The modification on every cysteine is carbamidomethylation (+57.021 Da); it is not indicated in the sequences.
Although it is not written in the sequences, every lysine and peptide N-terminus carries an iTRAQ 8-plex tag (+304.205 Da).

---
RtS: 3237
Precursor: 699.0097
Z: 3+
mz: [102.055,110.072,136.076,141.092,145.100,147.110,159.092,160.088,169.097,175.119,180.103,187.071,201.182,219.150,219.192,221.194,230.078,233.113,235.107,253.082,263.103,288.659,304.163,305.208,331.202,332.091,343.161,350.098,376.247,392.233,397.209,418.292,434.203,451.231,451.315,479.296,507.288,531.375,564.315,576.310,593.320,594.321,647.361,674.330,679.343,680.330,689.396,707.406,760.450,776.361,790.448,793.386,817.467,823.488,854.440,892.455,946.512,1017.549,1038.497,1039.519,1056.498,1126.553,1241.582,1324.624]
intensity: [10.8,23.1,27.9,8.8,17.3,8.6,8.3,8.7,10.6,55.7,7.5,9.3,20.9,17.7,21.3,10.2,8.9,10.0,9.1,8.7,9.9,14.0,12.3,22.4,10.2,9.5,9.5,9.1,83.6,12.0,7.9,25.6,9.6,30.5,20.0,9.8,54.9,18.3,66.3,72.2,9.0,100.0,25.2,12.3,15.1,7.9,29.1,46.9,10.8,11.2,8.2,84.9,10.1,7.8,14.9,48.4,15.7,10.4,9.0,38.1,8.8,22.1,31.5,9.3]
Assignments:
ion	m/z
y1	175.119
y2	304.163
y3	451.231
y4	564.315
y5	679.343
y6	793.386
y7	892.455
y8	1039.519
y9	1126.553
y10	1241.582
b1	376.247
b2	507.288
b3	594.321
b4	707.406
b5	854.440
b7	1056.498
y3-NH3	434.203
y6-NH3	776.361
y11-CH4SO	1324.624
b3-H2O	576.310
b4-H2O	689.396
b5-CH4SO	790.448
b7-H2O	1038.497
a2	479.296
internal-ND	230.078
internal-SF	235.107
internal-NDI	343.161
immonium E	102.055
What it could be:
#1 AMSIM(ox)N(deam)SFVNDIFER - almost certain
PTMs: oxidation on M5 and deamidation on N6 | Formula: C84[13C]7H143N22[15N]O29S2 | Precursor error: +0.2 ppm | Matched intensity: 65% | Measured neutral mass: 2094.007 Da

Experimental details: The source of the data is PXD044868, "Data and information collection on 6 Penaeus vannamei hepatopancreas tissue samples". Origin (species): Penaeus vannamei. Experimental condition: material: hepatopancreas; treatment: white spot syndrome virus infection; time: 12 h post infection. Protease: trypsin. The mass spectrometer was Q Exactive HF.